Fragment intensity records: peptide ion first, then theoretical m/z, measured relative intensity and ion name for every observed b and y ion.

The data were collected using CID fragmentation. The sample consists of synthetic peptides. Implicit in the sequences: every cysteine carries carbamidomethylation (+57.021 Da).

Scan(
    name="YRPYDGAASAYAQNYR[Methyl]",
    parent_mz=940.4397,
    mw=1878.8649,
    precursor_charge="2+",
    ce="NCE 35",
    mass_to_charge=np.array([320.1717, 529.2567, 580.2878, 643.7936, 665.3365, 695.3148, 752.3362, 764.8444, 780.8575, 823.3734, 828.3999, 858.9081, 894.4105, 899.4370, 981.4424, 986.4690, 1052.4796, 1057.5061, 1128.5432, 1185.5647, 1215.5430, 1286.5801, 1300.5917, 1414.6385, 1463.6550, 1528.6815, 1560.7078, 1691.7449]),
    intensity=np.array([40, 10, 10, 20, 30, 840, 10, 10, 30, 20, 30, 10, 40, 50, 10, 60, 40, 50, 30, 1000, 50, 30, 40, 30, 10, 30, 230, 30]),
    ion=["b2", "y9²⁺", "b4", "b12²⁺", "y5", "b5", "b6", "b14²⁺", "y14²⁺", "b7", "y6", "y15²⁺", "b8", "y7", "b9", "y8", "b10", "y9", "y10", "y11", "b11", "b12", "y12", "b13", "y13", "b14", "y14", "b15"]
)

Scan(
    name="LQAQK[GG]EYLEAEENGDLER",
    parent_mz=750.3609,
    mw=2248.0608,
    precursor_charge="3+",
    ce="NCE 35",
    mass_to_charge=np.array([242.1499, 304.1616, 313.1870, 342.1954, 406.7167, 416.6934, 417.2456, 441.2456, 481.2147, 488.2484, 516.7333, 532.2725, 544.7904, 581.2546, 589.2940, 609.3117, 637.7966, 644.8303, 683.3835, 703.3369, 709.3515, 719.3282, 773.8728, 783.8495, 812.4261, 830.8943, 832.3795, 859.4050, 904.9185, 916.9185, 961.4221, 968.9478, 973.4605, 975.4894, 1004.4664, 1032.4592, 1037.9818, 1068.4956, 1088.5735, 1161.5018, 1217.6161, 1274.5859, 1288.6532, 1417.6958]),
    intensity=np.array([150, 170, 110, 10, 60, 20, 160, 170, 40, 120, 80, 210, 200, 70, 660, 370, 90, 410, 170, 750, 790, 120, 340, 20, 200, 470, 750, 180, 110, 270, 760, 70, 140, 190, 1000, 560, 260, 50, 220, 200, 150, 20, 70, 30]),
    ion=["b2", "y2", "b3", "b5²⁺", "b6²⁺", "y7²⁺", "y3", "b4", "y8²⁺", "b7²⁺", "y9²⁺", "y4", "b8²⁺", "y10²⁺", "y5", "b9²⁺", "y11²⁺", "b10²⁺", "b5", "y6", "b11²⁺", "y12²⁺", "b12²⁺", "y13²⁺", "b6", "b13²⁺", "y7", "b14²⁺", "y14²⁺", "b15²⁺", "y8", "y15²⁺", "b16²⁺", "b7", "y16²⁺", "y9", "b17²⁺", "y17²⁺", "b8", "y10", "b9", "y11", "b10", "b11"]
)

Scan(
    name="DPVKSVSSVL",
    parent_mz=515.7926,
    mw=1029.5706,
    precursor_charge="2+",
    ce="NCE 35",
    mass_to_charge=np.array([213.0870, 231.1703, 312.1554, 318.2024, 357.1951, 400.7111, 405.2344, 409.7527, 440.2504, 450.2453, 458.2791, 504.3028, 527.2824, 591.3348, 626.3508, 713.3828, 719.4298, 800.4149, 818.4982, 899.4833]),
    intensity=np.array([31, 156, 172, 47, 47, 156, 172, 94, 156, 1000, 125, 94, 31, 62, 266, 141, 266, 391, 47, 719]),
    ion=["b2", "y2", "b3", "y3", "b7²⁺", "b8²⁺", "y4", "y8²⁺", "b4", "b9²⁺", "y9²⁺", "y5", "b5", "y6", "b6", "b7", "y7", "b8", "y8", "b9"]
)

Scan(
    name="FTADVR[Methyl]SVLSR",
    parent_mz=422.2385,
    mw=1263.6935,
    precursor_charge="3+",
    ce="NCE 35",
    mass_to_charge=np.array([249.1234, 366.2298, 375.2350, 415.7640, 435.1874, 445.7402, 473.2774, 474.3035, 508.7960, 559.3198, 561.3355]),
    intensity=np.array([140, 10, 30, 320, 80, 10, 70, 10, 1000, 160, 10]),
    ion=["b2", "y6²⁺", "y3", "y7²⁺", "b4", "b8²⁺", "y8²⁺", "y4", "y9²⁺", "y10²⁺", "y5"]
)

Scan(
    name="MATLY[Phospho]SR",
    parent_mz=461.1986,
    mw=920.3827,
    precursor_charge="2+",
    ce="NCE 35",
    mass_to_charge=np.array([175.1190, 203.0849, 262.1510, 304.1326, 360.1598, 395.6784, 417.2166, 505.1806, 618.2647, 660.2463, 719.3124, 747.2783, 790.3495]),
    intensity=np.array([180, 280, 80, 170, 380, 30, 90, 440, 330, 50, 1000, 20, 160]),
    ion=["y1", "b2", "y2", "b3", "y5²⁺", "y6²⁺", "b4", "y3", "y4", "b5", "y5", "b6", "y6"]
)

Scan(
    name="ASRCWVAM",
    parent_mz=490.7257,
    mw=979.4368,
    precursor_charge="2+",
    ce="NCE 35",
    mass_to_charge=np.array([150.0583, 221.0954, 315.1775, 320.1638, 380.6816, 416.2001, 455.2071, 475.2082, 661.2875, 666.2738, 760.3559, 822.3749, 831.3930]),
    intensity=np.array([170, 460, 50, 40, 140, 470, 140, 30, 110, 20, 1000, 10, 520]),
    ion=["y1", "y2", "b3", "y3", "b6²⁺", "b7²⁺", "y7²⁺", "b4", "b5", "y5", "b6", "y6", "b7"]
)

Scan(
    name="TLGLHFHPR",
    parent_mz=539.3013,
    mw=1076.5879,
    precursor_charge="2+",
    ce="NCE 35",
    mass_to_charge=np.array([175.1190, 215.1390, 261.6554, 272.1605, 278.6532, 347.1826, 385.2445, 403.7190, 409.2306, 432.2354, 452.2454, 488.7774, 522.3035, 556.2991, 669.3719, 693.3580, 806.4420, 863.4635, 903.4835]),
    intensity=np.array([60, 120, 50, 620, 10, 310, 60, 180, 350, 1000, 50, 190, 330, 550, 250, 660, 410, 350, 30]),
    ion=["y1", "b2", "b5²⁺", "b3", "y4²⁺", "y5²⁺", "b4", "b7²⁺", "y3", "y7²⁺", "b8²⁺", "y8²⁺", "b5", "y4", "b6", "y5", "y6", "y7", "b8"]
)